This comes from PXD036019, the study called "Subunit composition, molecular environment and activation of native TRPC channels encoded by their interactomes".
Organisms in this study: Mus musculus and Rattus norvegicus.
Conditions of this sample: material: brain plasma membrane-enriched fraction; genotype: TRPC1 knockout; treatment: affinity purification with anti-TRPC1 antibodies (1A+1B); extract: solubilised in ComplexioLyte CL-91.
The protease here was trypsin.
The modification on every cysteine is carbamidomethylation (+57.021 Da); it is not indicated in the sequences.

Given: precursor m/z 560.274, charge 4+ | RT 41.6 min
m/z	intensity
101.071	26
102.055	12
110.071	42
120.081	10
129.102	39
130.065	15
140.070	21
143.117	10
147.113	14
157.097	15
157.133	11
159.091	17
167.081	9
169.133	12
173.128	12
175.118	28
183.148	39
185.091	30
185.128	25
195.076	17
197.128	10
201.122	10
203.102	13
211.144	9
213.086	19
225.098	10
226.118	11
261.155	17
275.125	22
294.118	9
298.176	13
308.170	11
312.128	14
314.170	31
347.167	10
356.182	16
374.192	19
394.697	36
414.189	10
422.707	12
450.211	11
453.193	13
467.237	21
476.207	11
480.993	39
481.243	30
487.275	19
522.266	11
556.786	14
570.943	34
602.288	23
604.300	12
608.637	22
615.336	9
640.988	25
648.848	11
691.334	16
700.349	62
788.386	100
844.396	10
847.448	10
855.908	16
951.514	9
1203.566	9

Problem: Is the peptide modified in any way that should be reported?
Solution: Negative.

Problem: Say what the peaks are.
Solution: 175.118 y1 +R; 347.167 y3 +GD; 476.207 y4 +E; 604.300 y5 +K; 691.334 y6 +S; 788.386 y7 +P; 394.697 y7²⁺; 1203.566 y10 +TWQ; 602.288 y10²⁺; 700.349 y12²⁺ +PV; 467.237 y12³⁺; 855.908 y15²⁺ +SSH; 570.943 y15³⁺; 608.637 y16³⁺ +I; 640.988 y17³⁺ +P; 480.993 y17⁴⁺; 450.211 y8-NH3²⁺; 213.086 b2-H2O; 102.055 a1; 203.102 a2; 157.097 internal SP-CO; 167.081 internal SP-H2O; 169.133 internal PV-CO; 173.128 internal IS-CO; 183.148 internal PI-CO; 185.091 internal SP; 197.128 internal PV; 201.122 internal IS; 211.144 internal PI; 225.098 internal SH; 226.118 internal QP; 294.118 internal SSH-H2O; 298.176 internal SPI; 312.128 internal SSH; 522.266 internal PISSH; 101.071 imm Q; 110.071 imm H; 159.091 imm W; 481.243 y17⁴⁺ iso1

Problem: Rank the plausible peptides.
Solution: ETSPISSHPVTWQPSKEGDR
Reliability: very high
Probable second peptide in the scan: HHVLQNDVLAHQSTVEAVNK, charge 4, m/z 560.54; its peaks: 147.113 y1; 261.155 y2; 275.125 b2; 374.192 b3; 487.275 b4; 615.336 b5; 844.396 b7; 847.448 y8